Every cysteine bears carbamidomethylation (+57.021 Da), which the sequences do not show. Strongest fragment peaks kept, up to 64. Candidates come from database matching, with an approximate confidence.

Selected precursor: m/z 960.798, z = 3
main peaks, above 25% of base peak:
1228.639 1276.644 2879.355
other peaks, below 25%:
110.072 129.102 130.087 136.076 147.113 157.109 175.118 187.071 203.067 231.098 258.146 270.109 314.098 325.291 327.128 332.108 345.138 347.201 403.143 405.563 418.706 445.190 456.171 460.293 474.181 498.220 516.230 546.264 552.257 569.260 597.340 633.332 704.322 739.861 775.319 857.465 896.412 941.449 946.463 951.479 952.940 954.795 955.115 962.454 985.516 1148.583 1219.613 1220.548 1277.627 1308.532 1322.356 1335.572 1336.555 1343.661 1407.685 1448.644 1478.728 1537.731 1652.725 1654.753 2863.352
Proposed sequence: RPFELFYHGQFDDSRPSSNAPVTGR, 60%
Explained peaks: 110.072 -> H immonium; 136.076 -> Y immonium; 157.109 -> y1-H2O+; 175.118 -> y1+; 954.795 -> precursor-H2O+++; 955.115 -> precursor-NH3+++; 985.516 -> y10+; 1228.639 -> y12+; 1343.661 -> y13+; 1537.731 -> b12+; 1652.725 -> b13+

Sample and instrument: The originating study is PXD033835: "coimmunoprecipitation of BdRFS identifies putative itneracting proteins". The sample was prepared from Brachypodium distachyon. The sample: material: leaf; health: healthy; extract: co-immunoprecipitation eluate, in-gel trypsin digest. Digestion was done with trypsin. For these measurements the instrument was Q Exactive HF. Note that fragments of known charge are reported as if singly charged.